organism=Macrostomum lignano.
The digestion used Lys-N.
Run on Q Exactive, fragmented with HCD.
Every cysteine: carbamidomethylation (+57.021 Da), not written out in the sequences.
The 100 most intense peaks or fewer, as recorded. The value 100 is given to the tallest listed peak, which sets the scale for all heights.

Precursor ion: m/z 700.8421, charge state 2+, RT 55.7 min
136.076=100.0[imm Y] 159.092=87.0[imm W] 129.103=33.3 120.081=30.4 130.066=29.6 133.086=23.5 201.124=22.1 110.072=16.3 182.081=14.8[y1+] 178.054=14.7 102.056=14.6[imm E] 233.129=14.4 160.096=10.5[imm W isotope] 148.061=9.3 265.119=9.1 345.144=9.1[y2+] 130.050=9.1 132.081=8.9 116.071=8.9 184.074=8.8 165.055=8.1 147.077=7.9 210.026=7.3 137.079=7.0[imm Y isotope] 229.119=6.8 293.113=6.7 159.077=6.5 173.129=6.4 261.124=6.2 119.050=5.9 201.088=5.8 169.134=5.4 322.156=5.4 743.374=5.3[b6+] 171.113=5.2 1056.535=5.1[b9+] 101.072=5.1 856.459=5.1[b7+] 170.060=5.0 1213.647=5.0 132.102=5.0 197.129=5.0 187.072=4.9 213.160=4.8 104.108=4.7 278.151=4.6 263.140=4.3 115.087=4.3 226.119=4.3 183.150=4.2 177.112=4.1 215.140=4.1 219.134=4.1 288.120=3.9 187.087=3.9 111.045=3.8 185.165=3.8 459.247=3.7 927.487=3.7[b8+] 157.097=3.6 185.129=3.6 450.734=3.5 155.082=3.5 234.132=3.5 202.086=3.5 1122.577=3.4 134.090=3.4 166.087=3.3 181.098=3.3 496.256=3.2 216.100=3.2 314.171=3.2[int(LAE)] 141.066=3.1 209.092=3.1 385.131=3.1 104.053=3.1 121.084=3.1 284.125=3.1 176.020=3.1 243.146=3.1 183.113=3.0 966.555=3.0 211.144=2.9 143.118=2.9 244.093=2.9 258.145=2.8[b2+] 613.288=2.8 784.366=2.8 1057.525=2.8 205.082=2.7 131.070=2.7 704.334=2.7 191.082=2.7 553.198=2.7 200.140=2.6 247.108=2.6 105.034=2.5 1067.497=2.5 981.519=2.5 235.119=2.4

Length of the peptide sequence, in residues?
It contains 11 residues.

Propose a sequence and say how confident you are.
KEAWDLLAEYY
Estimated confidence: 99%